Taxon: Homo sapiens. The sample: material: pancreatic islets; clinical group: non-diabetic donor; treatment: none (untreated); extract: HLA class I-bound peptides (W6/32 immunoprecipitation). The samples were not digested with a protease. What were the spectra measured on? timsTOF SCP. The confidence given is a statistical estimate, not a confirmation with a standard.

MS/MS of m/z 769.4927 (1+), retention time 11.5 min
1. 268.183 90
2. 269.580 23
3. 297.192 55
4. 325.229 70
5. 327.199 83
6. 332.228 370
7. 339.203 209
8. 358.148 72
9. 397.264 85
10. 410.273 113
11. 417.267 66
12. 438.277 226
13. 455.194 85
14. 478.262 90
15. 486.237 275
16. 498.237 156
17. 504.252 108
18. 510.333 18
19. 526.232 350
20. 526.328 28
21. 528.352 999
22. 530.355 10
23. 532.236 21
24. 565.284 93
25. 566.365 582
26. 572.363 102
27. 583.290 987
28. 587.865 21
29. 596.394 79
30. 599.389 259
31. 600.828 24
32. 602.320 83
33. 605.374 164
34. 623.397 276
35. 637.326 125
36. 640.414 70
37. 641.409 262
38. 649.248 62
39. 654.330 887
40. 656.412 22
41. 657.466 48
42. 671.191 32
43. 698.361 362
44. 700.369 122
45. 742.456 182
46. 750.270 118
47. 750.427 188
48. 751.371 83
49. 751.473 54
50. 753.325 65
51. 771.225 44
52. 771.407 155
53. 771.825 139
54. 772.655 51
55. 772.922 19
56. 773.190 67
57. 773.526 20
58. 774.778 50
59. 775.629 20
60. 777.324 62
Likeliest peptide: LGAPVKGK (99%)
Monoisotopic mass: 768.4858 Da; Share of listed intensity explained: 35%; Cleavages seen: 7 of 7; Protein match: Probable ATP-dependent RNA helicase DDX56 (DDX56, Q9NY93); Position in protein: 320-327; Organism: Homo sapiens; Measured neutral mass: 768.485 Da; Residues the ladder does not order: none
Peak assignments: 332.228 [y3]; 528.352 [y5]; 599.389 [y6]; 656.412 [y7]; 339.203 [b4]; 438.277 [b5]; 566.365 [b6]; 623.397 [b7]; 605.374 [b7-H2O]; 410.273 [a5]; 751.473 [parent-H2O]; 325.229 [int(PVK)]